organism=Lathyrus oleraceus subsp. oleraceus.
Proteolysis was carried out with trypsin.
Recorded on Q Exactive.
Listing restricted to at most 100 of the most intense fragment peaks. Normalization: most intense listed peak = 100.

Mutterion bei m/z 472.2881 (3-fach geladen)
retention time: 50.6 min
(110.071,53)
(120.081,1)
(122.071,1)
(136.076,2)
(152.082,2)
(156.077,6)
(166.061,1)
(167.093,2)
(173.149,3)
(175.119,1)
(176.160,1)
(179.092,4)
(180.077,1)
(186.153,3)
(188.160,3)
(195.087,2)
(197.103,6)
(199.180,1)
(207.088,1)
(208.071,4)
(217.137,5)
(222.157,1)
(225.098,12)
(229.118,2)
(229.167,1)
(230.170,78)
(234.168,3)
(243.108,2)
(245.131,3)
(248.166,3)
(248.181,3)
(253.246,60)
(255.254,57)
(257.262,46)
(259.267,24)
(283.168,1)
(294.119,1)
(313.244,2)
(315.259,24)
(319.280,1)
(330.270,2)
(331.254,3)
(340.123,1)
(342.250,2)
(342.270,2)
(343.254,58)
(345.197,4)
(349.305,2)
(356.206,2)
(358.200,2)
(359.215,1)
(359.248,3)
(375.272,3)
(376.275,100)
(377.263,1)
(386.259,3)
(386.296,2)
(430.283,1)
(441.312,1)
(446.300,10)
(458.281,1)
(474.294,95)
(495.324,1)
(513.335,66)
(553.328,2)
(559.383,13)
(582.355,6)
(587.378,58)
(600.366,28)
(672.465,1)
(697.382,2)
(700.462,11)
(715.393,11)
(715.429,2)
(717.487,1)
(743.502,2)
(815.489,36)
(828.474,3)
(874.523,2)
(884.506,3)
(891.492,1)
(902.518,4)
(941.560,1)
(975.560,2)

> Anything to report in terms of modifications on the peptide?
Yes. What should be reported: a TMT 6/10/11-plex tag on the N-terminus and a TMT 6/10/11-plex tag on K8.

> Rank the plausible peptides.
[+229.1629]-IMLLDSHK[+229.1629]
Match probability: 99%

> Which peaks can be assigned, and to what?
immonium H 110.07, SH-CO internal 197.10, SH-H2O internal 207.09, ML-CO internal 217.14, SH internal 225.10, LD internal 229.12, intact tag 230.17, ML internal 245.13, a1 315.26, DSH internal 340.12, b1 343.25, y4++ 358.20, y1-NH3 359.25, y1 376.28, a2 446.30, b2 474.29, y2-H2O 495.32, y2 513.34, a3 559.38, y3-H2O 582.36, b3 587.38, y3 600.37, a4 672.47, y4-H2O 697.38, b4 700.46, y4 715.39, b5 815.49, y5 828.47, a6 874.52, b6-H2O 884.51, b6 902.52, y6 941.56

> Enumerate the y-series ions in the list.
y1, y2, y3, y4, y5 and y6.

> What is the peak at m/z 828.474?
The peak at m/z 828.474 is y5: the last 5 residues (LDSHK), charge 1+.